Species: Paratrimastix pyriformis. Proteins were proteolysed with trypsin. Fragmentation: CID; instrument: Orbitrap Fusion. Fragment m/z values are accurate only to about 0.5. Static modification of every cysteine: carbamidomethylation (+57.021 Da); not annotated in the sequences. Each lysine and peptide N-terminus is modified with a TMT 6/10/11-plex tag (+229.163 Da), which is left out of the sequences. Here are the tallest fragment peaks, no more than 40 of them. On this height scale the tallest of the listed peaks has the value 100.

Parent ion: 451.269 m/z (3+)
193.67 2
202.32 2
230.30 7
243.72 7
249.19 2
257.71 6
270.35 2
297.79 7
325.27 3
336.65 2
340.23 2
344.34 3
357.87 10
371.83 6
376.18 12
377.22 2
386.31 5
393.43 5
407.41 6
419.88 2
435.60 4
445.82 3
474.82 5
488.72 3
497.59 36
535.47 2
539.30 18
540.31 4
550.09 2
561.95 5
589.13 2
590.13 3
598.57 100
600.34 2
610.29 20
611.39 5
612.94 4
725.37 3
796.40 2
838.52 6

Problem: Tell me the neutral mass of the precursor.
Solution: Take the m/z, subtract 1.00728, multiply what remains by 3, and you get 1350.785 Da.

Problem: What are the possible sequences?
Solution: RQPMAYK
Probability: 0.99

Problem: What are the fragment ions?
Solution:
y1 376.18
y2 539.30
y3 610.29
y5 838.52
y5²⁺ 419.88
b1 386.31
b1²⁺ 193.67
b2²⁺ 257.71
b5²⁺ 407.41
b6²⁺ 488.72
y1 iso1 377.22
y2 iso1 540.31

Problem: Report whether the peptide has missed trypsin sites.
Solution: 1 (after R1).

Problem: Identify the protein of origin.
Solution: transketolase (PAPYR_458, A0ABQ8UYJ8), residues 767 to 773.